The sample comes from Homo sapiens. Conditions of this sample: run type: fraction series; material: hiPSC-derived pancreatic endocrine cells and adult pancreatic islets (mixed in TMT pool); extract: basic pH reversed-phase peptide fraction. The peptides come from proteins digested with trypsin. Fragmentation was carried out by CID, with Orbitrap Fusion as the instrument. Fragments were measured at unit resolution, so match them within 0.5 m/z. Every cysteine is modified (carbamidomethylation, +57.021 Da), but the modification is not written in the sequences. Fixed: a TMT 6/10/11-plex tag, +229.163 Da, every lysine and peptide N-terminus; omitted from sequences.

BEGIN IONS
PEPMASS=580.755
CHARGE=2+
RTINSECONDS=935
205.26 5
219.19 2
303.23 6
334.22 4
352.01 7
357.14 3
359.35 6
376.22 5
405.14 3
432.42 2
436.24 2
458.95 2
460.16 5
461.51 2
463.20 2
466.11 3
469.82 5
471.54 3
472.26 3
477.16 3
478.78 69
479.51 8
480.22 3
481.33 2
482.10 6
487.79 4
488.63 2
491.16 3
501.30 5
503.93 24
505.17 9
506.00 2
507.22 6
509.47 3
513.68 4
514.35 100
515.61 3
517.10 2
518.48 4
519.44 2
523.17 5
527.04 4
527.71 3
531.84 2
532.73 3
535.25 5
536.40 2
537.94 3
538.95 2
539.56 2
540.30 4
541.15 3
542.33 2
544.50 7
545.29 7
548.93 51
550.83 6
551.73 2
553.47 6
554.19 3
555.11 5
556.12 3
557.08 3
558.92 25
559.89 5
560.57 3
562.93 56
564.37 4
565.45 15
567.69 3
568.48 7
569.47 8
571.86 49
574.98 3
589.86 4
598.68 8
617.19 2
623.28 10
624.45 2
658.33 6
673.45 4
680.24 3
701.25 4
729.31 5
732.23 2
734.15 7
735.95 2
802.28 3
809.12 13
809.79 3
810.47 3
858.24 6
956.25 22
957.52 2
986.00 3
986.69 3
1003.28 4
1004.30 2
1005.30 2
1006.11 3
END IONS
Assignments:
352.01,y3
701.25,y6
802.28,y7
460.16,b2
623.28,b3
680.24,b4
809.12,b5
956.25,b6
571.86,p-H2O++
624.45,b3 M+1
Interpretation: ETYGEM(ox)AD
Probability: 65%
Alternatives: none